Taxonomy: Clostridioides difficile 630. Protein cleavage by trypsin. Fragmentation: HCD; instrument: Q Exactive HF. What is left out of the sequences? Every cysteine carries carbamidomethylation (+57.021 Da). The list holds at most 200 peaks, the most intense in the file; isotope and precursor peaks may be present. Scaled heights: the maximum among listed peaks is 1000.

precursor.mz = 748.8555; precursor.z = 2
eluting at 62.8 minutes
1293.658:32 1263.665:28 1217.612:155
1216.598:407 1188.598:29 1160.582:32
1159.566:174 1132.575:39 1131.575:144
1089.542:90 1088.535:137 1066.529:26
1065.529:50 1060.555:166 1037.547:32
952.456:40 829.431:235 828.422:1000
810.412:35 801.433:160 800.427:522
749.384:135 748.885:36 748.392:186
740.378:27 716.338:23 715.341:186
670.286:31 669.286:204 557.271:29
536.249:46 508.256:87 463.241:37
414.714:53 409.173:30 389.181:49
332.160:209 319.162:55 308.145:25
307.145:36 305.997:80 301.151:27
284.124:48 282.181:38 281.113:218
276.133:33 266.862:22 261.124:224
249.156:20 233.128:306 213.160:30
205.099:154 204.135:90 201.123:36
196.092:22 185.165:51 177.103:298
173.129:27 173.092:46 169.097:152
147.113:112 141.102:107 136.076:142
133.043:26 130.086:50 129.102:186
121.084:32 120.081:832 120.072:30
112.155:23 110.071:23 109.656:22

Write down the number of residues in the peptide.
14 residues.

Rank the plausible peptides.
RAAEETGLPYAGFD 99%

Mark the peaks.
imm. F at 120.081, imm. F iso1 at 121.084, imm. Y at 136.076, int GF-CO at 177.103, int GF at 205.099, int PY-CO at 233.128, int PY at 261.124, int AGF at 276.133, y2 at 281.113, int PYA at 332.160, int PYAG at 389.181, y4 at 409.173, b8²⁺ at 414.714, b9²⁺ at 463.241, b10-NH3²⁺ at 536.249, b5 at 557.271, y6 at 669.286, y6 iso1 at 670.286, b7 at 715.341, b7 iso1 at 716.338, a8 at 800.427, a8 iso1 at 801.433, b8-H2O at 810.412, b8 at 828.422, b8 iso1 at 829.431, b10 at 1088.535, b10 iso1 at 1089.542, a11 at 1131.575, a11 iso1 at 1132.575, b11 at 1159.566, a12 at 1188.598, b12 at 1216.598, b12 iso1 at 1217.612

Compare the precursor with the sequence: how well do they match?
Theoretical m/z 748.8544; mass error +1.4 ppm.

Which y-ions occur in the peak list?
y2, y4 and y6.

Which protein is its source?
(R)-2-hydroxyisocaproyl-CoA dehydratase alpha subunit (hadB, Q5U924), residues 359 to 372; number of other genes with the same peptide: 2.

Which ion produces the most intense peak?
Ion b8 is the peak at m/z 828.422: the first 8 residues (RAAEETGL), charge 1+.